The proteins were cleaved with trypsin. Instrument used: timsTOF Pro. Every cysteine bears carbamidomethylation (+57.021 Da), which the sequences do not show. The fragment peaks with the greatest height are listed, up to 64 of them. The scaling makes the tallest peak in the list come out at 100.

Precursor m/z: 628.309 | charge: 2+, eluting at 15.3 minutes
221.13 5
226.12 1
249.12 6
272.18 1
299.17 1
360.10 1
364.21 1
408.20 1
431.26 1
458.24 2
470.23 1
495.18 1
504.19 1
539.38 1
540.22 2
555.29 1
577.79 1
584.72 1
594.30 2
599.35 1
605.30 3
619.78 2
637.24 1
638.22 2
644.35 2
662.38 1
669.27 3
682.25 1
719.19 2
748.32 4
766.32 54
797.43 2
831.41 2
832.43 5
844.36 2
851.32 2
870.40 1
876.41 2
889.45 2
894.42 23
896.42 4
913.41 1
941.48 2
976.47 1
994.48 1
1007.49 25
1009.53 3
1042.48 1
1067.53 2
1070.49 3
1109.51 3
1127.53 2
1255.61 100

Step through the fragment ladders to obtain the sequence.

The precursor is at m/z 628.309, its charge is 2+, and its neutral mass is 1254.603 Da.

y-ion series, C-terminus onward, starting at 19.018 (water plus a proton):
y? 540.22: +521.20 = an unassigned stretch
y? 669.27: +129.05 = E
y? 766.32: +97.05 = P
y? 894.42: +128.10 = K
y? 1007.49: +113.07 = L/I
What is left from the last y ion to MH+: 248.12 = tentatively F + T, order unknown

From a start of one proton (1.007), the b ions read from the N-terminal end:
b2 249.12: +248.11 = tentatively F + T, order unknown
b? 831.41: +582.29 = an unassigned stretch
b? 994.48: +163.07 = Y
b? 1109.51: +115.03 = D
Gap from the last b ion to MH+ - H2O: 128.09 = K

Between the cleavages of b 831.41 and y 540.22, by the precursor mass: 115.01 = D

Reading, N- to C-terminus: (248.11 Da)LKPEDYDK (unresolved stretches are given as masses). L is written for L/I.

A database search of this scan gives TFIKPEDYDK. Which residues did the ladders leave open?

248.11: TF, 248.116 by calculation
Its calculated mass is 1254.613 Da, and the precursor gives 1254.603.

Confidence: very strong, 99%
Fragment ions:
221.13: a2
249.12: b2
540.22: y4
577.79: y9 2+
669.27: y5
748.32: y6-H2O
766.32: y6
831.41: b7
876.41: y7-H2O
894.42: y7
976.47: b8-H2O
994.48: b8
1007.49: y8
1109.51: b9
1255.61: precursor